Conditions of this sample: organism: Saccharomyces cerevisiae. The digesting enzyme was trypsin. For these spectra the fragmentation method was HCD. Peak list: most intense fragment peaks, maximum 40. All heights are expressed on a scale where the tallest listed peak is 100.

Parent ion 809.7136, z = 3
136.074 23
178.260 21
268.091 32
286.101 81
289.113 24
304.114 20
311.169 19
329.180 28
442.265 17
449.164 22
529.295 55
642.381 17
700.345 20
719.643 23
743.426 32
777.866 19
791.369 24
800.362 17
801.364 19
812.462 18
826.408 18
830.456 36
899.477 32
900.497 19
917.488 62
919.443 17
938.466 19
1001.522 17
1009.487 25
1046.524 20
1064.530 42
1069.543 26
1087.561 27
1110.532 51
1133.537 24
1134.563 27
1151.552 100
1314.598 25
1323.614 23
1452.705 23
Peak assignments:
- 938.466: y8
- 1009.487: y9 +A
- 1110.532: y10 +T
- 1452.705: y13 +ENV
- 289.113: b4
- 136.074: imm. Y
Peptide: SSGGSSQGEVVENVTANYAEDAKK
Posterior probability: 60%